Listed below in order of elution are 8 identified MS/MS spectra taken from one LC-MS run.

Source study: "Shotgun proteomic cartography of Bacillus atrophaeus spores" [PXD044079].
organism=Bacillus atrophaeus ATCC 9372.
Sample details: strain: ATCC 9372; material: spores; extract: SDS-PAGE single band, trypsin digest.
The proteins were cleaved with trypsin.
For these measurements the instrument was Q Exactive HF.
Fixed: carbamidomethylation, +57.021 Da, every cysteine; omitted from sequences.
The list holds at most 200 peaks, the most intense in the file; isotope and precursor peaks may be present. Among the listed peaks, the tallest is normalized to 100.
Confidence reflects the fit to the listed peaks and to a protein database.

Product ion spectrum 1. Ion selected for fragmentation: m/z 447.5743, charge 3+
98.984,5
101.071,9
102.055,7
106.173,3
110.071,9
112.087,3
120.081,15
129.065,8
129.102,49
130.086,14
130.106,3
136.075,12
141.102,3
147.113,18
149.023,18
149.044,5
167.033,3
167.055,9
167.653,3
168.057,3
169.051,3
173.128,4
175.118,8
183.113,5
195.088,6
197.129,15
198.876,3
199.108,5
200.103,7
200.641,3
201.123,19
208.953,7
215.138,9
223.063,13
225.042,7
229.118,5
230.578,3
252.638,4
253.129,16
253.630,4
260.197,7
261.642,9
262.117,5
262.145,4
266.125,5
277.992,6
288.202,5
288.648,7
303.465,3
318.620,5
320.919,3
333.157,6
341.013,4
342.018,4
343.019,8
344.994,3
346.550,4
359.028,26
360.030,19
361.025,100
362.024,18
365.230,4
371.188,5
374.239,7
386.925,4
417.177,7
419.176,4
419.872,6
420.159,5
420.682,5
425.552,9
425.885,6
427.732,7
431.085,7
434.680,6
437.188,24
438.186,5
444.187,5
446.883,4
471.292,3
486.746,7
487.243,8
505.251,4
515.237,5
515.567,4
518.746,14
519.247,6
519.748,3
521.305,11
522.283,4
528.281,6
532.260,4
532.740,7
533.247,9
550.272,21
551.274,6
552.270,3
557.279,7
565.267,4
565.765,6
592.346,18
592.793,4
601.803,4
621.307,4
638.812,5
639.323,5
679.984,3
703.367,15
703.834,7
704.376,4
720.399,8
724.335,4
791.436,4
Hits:
1) GHANGLAQAFNLK (0.99)
Share of listed intensity explained: 31%
Backbone bonds with an ion: 10 of 12
Organism: Bacillus atrophaeus
Precursor neutral mass: 1339.701 Da
Residues the ladder does not order: G1-H2, N4-G5
Peak labels:
immonium Q: 101.071
immonium H: 110.071
immonium F: 120.081
y1-H2O: 129.102
y1-NH3: 130.086
y1-H2O iso1: 130.106
y1: 147.113
b2: 195.088
y2: 260.197
b3: 266.125
AFN internal: 333.157
y3: 374.239
b5-H2O: 419.176
b5-NH3: 420.159
b5: 437.188
y4: 521.305
b6-H2O: 532.260
b11-NH3(2+): 532.740
b6-NH3: 533.247
b6: 550.272
b6 iso1: 551.274
y5: 592.346
b7: 621.307
y6-NH3: 703.367
y6-NH3 iso1: 704.376
y6: 720.399
y7: 791.436

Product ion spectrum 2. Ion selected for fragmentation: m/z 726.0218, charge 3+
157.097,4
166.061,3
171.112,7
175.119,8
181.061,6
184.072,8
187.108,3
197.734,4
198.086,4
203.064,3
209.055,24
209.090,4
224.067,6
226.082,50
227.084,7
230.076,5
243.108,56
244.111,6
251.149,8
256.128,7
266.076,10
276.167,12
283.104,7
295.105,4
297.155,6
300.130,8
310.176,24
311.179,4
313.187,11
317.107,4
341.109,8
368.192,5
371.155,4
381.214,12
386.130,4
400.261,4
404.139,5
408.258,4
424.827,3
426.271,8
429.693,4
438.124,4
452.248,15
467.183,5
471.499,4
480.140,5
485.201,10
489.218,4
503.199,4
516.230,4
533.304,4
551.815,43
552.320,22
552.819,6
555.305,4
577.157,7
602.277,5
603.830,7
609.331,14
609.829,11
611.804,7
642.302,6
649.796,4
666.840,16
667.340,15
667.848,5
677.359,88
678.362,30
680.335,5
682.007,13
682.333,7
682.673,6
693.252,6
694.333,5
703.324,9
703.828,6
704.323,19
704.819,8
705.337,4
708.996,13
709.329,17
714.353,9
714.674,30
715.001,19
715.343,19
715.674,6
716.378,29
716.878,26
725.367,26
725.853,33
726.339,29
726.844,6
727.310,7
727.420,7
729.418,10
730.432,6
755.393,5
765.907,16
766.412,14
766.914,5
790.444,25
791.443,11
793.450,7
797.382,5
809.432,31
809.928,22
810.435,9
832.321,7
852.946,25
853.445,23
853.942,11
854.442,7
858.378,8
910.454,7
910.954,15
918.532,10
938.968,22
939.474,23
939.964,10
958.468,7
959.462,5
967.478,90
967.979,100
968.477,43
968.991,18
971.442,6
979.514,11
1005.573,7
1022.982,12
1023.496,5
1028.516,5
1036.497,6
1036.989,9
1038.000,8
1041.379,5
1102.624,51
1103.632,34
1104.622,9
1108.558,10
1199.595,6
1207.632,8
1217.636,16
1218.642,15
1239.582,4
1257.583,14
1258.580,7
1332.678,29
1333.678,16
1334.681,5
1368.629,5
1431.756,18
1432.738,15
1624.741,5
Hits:
1) NQGGDSSVVDDPSKLPQAAYK (0.99)
Share of listed intensity explained: 62%
Backbone bonds with an ion: 17 of 20
Organism: Bacillus atrophaeus
Precursor neutral mass: 2175.044 Da
Residues the ladder does not order: N1-Q2, P16-Q17, Y20-K21
Peak labels:
SV internal: 187.108
DS internal: 203.064
b2-NH3: 226.082
b2-NH3 iso1: 227.084
GGD internal: 230.076
b2: 243.108
b2 iso1: 244.111
b3-NH3: 283.104
PQA internal: 297.155
b3: 300.130
y2: 310.176
y2 iso1: 311.179
PSK internal: 313.187
GGDS internal: 317.107
PQAA internal: 368.192
y3: 381.214
PSKL internal: 426.271
y4: 452.248
y10(2+): 551.815
y10(2+) iso1: 552.320
y10(2+) iso2: 552.819
y11(2+): 609.331
y11(2+) iso1: 609.829
y12(2+): 666.840
y12(2+) iso1: 667.340
y12(2+) iso2: 667.848
y6: 677.359
y6 iso1: 678.362
y13(2+): 716.378
y13(2+) iso1: 716.878
y14(2+): 765.907
y14(2+) iso1: 766.412
y14(2+) iso2: 766.914
y7: 790.444
y7 iso1: 791.443
y15(2+): 809.432
y15(2+) iso1: 809.928
y15(2+) iso2: 810.435
y16(2+): 852.946
y16(2+) iso1: 853.445
y16(2+) iso2: 853.942
y16(2+) iso3: 854.442
y17(2+): 910.454
y17(2+) iso1: 910.954
y8: 918.532
y18(2+): 938.968
y18(2+) iso1: 939.474
y19-H2O(2+): 958.468
y19(2+): 967.478
y19(2+) iso1: 967.979
y19(2+) iso2: 968.477
y9: 1005.573
y20-NH3(2+): 1022.982
y10: 1102.624
y10 iso1: 1103.632
y11: 1217.636
y11 iso1: 1218.642
y12: 1332.678
y12 iso1: 1333.678
y12 iso2: 1334.681
y13: 1431.756

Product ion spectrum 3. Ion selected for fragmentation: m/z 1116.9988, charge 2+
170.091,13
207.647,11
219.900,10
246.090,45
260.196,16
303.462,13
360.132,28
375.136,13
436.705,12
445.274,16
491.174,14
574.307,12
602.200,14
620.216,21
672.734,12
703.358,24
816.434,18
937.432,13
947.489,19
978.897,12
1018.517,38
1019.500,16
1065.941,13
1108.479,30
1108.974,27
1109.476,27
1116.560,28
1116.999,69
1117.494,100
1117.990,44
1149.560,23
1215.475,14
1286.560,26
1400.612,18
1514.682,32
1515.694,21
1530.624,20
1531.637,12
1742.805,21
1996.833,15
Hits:
1) NMNMEVNNHMAMIEENAIK (0.99)
Share of listed intensity explained: 56%
Backbone bonds with an ion: 13 of 18
Organism: Bacillus atrophaeus
Precursor neutral mass: 2231.983 Da
Residues the ladder does not order: N1-M2, N7-H9, N16-A17, I18-K19
Peak labels:
b2: 246.090
y2: 260.196
b3: 360.132
y4: 445.274
b4: 491.174
y5: 574.307
b5-H2O: 602.200
b5: 620.216
y6: 703.358
y7: 816.434
y16(2+): 937.432
y8: 947.489
b17-NH3(2+): 978.897
y9: 1018.517
precursor-NH3(2+): 1108.479
precursor-NH3(2+) iso1: 1108.974
precursor-NH3(2+) iso2: 1109.476
y10: 1149.560
b10: 1215.475
y13: 1514.682
y13 iso1: 1515.694
b13: 1530.624
b13 iso1: 1531.637
y15: 1742.805

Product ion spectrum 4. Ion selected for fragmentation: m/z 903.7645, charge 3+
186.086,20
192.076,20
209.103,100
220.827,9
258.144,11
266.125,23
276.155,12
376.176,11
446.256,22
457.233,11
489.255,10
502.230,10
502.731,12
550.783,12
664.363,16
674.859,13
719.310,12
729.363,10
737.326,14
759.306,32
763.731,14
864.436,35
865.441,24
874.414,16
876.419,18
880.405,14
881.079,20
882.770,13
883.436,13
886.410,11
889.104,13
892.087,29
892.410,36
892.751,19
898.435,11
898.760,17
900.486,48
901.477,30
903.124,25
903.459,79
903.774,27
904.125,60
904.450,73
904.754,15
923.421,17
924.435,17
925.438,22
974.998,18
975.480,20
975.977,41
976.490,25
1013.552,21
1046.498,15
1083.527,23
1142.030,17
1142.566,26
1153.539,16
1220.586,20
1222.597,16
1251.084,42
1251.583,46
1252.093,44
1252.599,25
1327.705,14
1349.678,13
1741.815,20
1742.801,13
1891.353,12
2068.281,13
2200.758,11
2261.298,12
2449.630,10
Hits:
1) AHGYDTNPIGGYDKENIAEAFGLEK (0.90)
Share of listed intensity explained: 33%
Backbone bonds with an ion: 9 of 24
Organism: Bacillus atrophaeus
Precursor neutral mass: 2708.272 Da
Residues the ladder does not order: A1-H2, Y4-D5, T6-N7, P8-D13, K14-I17, A18-E19, A20-F21, G22-L23, E24-K25
Peak labels:
b2: 209.103
y2-H2O: 258.144
b3: 266.125
y2: 276.155
y4: 446.256
y6: 664.363
y12(2+): 674.859
b7: 759.306
y8: 864.436
y8 iso1: 865.441
b17(2+): 923.421
y18(2+): 975.977
y20(2+): 1083.527
y22(2+): 1222.597
y23(2+): 1251.084
y23(2+) iso1: 1251.583
y23(2+) iso2: 1252.093
y23(2+) iso3: 1252.599

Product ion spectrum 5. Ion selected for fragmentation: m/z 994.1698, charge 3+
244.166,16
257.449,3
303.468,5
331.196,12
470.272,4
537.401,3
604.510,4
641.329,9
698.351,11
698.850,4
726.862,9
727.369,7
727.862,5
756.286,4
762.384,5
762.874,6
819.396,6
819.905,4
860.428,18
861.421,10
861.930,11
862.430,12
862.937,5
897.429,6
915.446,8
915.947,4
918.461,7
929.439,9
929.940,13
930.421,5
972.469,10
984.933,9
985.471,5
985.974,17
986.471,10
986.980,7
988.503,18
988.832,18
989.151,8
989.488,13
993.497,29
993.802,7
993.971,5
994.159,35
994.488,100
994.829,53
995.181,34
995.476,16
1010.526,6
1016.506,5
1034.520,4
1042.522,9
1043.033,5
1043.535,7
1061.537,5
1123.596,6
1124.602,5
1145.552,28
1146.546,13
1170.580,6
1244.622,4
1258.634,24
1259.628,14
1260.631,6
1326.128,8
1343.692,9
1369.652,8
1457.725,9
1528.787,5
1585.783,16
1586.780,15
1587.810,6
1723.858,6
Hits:
1) RAIEAGFDGVEIHGANGYLIQQFYSPK (0.99)
Share of listed intensity explained: 67%
Backbone bonds with an ion: 15 of 26
Organism: Bacillus atrophaeus
Precursor neutral mass: 2979.488 Da
Residues the ladder does not order: R1-E4, A5-D8, G9-V10, G17-Y18, F23-Y24, P26-K27
Peak labels:
y2: 244.166
y3: 331.196
b4: 470.272
y5: 641.329
b13(2+): 698.351
b13(2+) iso1: 698.850
b14(2+): 726.862
b14(2+) iso1: 727.369
b15(2+): 762.384
b16(2+): 819.396
b8: 860.428
y7: 897.429
y16(2+): 918.461
b18(2+): 929.439
b18(2+) iso1: 929.940
b19(2+): 985.974
b19(2+) iso1: 986.471
b19(2+) iso2: 986.980
precursor-NH3(3+): 988.503
precursor-NH3(3+) iso1: 988.832
precursor(3+): 994.159
precursor(3+) iso1: 994.488
precursor(3+) iso2: 994.829
y8: 1010.526
b10: 1016.506
b20(2+): 1042.522
y9: 1123.596
y9 iso1: 1124.602
b11: 1145.552
b11 iso1: 1146.546
b22(2+): 1170.580
b12: 1258.634
b12 iso1: 1259.628
b12 iso2: 1260.631
y11: 1343.692
y12: 1457.725
y13: 1528.787
y14: 1585.783
y14 iso1: 1586.780

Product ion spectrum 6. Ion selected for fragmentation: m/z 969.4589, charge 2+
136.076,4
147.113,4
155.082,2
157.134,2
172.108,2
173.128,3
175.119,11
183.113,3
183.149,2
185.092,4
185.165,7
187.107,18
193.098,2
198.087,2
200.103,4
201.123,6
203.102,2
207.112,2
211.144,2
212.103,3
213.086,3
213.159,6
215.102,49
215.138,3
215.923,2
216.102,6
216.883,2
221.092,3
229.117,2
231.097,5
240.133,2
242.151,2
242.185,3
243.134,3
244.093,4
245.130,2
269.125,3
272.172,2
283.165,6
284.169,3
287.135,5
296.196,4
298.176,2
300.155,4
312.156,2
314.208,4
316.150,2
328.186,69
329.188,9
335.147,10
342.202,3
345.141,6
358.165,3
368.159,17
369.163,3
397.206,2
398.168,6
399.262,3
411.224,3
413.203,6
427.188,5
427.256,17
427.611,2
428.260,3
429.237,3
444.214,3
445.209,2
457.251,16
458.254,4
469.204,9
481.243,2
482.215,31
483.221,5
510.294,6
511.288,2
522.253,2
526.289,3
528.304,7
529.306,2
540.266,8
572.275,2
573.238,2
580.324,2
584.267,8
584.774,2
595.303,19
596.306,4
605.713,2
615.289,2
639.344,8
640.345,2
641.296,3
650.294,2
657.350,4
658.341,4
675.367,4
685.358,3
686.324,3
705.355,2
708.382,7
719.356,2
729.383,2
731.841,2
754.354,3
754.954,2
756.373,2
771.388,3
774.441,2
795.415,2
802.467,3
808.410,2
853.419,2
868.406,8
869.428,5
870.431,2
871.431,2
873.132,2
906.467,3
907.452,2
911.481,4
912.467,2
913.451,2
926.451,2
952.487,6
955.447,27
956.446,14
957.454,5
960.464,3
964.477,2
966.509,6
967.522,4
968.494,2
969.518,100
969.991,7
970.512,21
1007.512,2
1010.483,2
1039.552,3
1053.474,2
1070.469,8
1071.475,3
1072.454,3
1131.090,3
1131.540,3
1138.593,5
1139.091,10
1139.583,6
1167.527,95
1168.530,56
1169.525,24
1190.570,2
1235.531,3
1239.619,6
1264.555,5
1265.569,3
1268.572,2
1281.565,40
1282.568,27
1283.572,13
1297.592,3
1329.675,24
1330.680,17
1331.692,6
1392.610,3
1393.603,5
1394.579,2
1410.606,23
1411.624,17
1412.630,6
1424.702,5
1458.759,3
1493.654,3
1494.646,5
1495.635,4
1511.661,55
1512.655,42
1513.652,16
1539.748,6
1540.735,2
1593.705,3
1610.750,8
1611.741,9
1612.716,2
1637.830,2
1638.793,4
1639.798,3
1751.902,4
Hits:
1) DVLVTENPDSCIIFCR (0.99)
Share of listed intensity explained: 60%
Backbone bonds with an ion: 14 of 15
Organism: Bacillus atrophaeus
Precursor neutral mass: 1936.903 Da
Residues the ladder does not order: D1-V2
Peak labels:
VT-CO internal: 173.128
y1: 175.119
VT-H2O internal: 183.113
PD-CO internal: 185.092
VL-CO internal: 185.165
a2: 187.107
VT internal: 201.123
TE-CO internal: 203.102
NP internal: 212.103
PD internal: 213.086
VL internal: 213.159
b2: 215.102
TE internal: 231.097
EN internal: 244.093
LVT-H2O internal: 296.196
LVT internal: 314.208
b3: 328.186
b3 iso1: 329.188
y2: 335.147
TEN internal: 345.141
a4: 399.262
b4: 427.256
b4 iso1: 428.260
y3: 482.215
y3 iso1: 483.221
b5-H2O: 510.294
b5: 528.304
b5 iso1: 529.306
y9(2+): 584.267
y9(2+) iso1: 584.774
y4: 595.303
y4 iso1: 596.306
b6-H2O: 639.344
b6-H2O iso1: 640.345
y10(2+): 641.296
b6: 657.350
y5: 708.382
b7-NH3: 754.354
b7: 771.388
y14-H2O(2+): 853.419
y6: 868.406
y7: 955.447
y7 iso1: 956.446
y7 iso2: 957.454
precursor-H2O(2+): 960.464
b10-NH3: 1053.474
y8: 1070.469
y8 iso1: 1071.475
y9: 1167.527
y9 iso1: 1168.530
y9 iso2: 1169.525
y10-NH3: 1264.555
y10-NH3 iso1: 1265.569
y10: 1281.565
y10 iso1: 1282.568
y10 iso2: 1283.572
y11-H2O: 1392.610
y11-NH3: 1393.603
y11: 1410.606
y12-H2O: 1493.654
y12-NH3: 1494.646
y12: 1511.661
y12 iso1: 1512.655
y12 iso2: 1513.652
y13-NH3: 1593.705
y13: 1610.750
y13 iso1: 1611.741
Likely interfering peptide: GYFIKPTIFADLDPNAR (2+), giving b2 221.092, b3 368.159, y4 457.251, b4 481.243, y5 572.275, y6 685.358, y8 871.431, y12 1329.675

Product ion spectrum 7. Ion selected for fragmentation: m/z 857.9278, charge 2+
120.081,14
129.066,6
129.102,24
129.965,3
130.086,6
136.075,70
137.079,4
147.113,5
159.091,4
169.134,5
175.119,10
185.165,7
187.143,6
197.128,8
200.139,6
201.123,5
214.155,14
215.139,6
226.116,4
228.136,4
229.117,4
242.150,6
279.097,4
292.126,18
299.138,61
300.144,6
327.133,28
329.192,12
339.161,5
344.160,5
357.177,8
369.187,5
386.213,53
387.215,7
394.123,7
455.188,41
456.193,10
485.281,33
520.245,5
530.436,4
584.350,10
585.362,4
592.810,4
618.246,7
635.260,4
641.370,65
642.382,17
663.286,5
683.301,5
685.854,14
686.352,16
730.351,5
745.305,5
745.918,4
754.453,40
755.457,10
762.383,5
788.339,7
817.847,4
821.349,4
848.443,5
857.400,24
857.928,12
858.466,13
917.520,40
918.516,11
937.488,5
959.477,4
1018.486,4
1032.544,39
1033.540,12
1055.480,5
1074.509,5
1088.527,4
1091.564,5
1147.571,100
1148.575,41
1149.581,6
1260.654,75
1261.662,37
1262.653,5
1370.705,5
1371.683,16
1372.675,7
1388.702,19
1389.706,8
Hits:
1) YYQIDDYLGVVGPGR (0.99)
Share of listed intensity explained: 78%
Backbone bonds with an ion: 12 of 14
Organism: Bacillus atrophaeus
Precursor neutral mass: 1713.841 Da
Residues the ladder does not order: P13-G14
Peak labels:
immonium Y: 136.075
immonium Y iso1: 137.079
y1: 175.119
ID-CO internal: 201.123
QI-CO internal: 214.155
ID internal: 229.117
QI internal: 242.150
DY internal: 279.097
YQ internal: 292.126
a2: 299.138
a2 iso1: 300.144
b2: 327.133
y3: 329.192
QID internal: 357.177
y4-NH3: 369.187
y4: 386.213
y4 iso1: 387.215
DDY internal: 394.123
b3: 455.188
b3 iso1: 456.193
y5: 485.281
y6: 584.350
y7: 641.370
b5: 683.301
y13-H2O(2+): 685.854
y13-NH3(2+): 686.352
y8: 754.453
y8 iso1: 755.457
precursor(2+): 857.928
y9: 917.520
y9 iso1: 918.516
y10: 1032.544
y10 iso1: 1033.540
y11: 1147.571
y11 iso1: 1148.575
y11 iso2: 1149.581
y12: 1260.654
y12 iso1: 1261.662
y13-H2O: 1370.705
y13-NH3: 1371.683
y13-NH3 iso1: 1372.675
y13: 1388.702
y13 iso1: 1389.706

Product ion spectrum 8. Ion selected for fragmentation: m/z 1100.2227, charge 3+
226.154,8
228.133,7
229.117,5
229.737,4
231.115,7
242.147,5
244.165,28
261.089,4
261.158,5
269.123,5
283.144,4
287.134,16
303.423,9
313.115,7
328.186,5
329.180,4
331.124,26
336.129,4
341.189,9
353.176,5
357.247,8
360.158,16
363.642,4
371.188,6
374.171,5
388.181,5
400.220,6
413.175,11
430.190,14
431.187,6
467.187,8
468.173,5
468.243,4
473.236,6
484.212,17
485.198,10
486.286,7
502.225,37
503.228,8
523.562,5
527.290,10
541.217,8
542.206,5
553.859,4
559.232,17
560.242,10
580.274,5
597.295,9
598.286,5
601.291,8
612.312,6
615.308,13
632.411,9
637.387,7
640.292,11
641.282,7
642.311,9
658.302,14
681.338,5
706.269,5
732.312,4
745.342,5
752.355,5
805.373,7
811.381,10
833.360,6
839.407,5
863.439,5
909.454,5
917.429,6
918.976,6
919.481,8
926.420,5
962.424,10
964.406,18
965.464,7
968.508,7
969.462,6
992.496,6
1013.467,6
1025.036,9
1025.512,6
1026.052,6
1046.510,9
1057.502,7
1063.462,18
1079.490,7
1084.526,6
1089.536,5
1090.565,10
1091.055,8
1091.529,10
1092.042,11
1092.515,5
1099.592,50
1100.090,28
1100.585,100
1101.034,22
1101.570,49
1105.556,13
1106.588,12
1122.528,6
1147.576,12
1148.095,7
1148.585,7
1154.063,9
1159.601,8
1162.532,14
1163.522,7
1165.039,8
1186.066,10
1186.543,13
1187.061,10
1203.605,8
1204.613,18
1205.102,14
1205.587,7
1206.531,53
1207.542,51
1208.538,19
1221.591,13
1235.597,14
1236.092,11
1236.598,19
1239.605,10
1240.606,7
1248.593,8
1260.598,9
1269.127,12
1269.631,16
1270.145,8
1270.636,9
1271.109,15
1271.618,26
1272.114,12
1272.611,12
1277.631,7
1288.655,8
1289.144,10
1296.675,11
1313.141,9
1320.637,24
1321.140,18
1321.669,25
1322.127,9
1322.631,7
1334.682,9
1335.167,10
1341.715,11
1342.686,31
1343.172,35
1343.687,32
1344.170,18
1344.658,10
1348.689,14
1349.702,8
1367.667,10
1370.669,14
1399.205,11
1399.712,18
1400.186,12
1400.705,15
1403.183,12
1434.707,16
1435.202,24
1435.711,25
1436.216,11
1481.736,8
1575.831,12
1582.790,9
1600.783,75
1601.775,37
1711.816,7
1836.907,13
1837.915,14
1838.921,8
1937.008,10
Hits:
1) NTSQAIFENNMLVNFNILEACKDFKIPK (0.90)
Share of listed intensity explained: 22%
Backbone bonds with an ion: 16 of 27
Organism: Bacillus atrophaeus
Precursor neutral mass: 3297.646 Da
Residues the ladder does not order: N1-Q4, N14-F15, N16-I17, L18-E19, A20-D23, F24-K25, P27-K28
Peak labels:
y2-H2O: 226.154
y2: 244.165
SQA-H2O internal: 269.123
SQA internal: 287.134
y3: 357.247
b4-H2O: 413.175
b4: 431.187
b5-H2O: 484.212
b5-NH3: 485.198
b5: 502.225
b5 iso1: 503.228
b6-H2O: 597.295
b6-NH3: 598.286
b6: 615.308
y5: 632.411
b7-NH3: 745.342
y15(2+): 918.976
y15(2+) iso1: 919.481
y16(2+): 968.508
y17(2+): 1025.036
y18(2+): 1090.565
y9: 1106.588
y19(2+): 1147.576
y20(2+): 1204.613
y21-NH3(2+): 1260.598
y21(2+): 1269.127
y21(2+) iso1: 1269.631
y22(2+): 1342.686
y11: 1348.689
y11 iso1: 1349.702
y23(2+): 1399.205
y23(2+) iso1: 1399.712
y24(2+): 1434.707
y24(2+) iso1: 1435.202
y24(2+) iso2: 1435.711
y24(2+) iso3: 1436.216
y13: 1575.831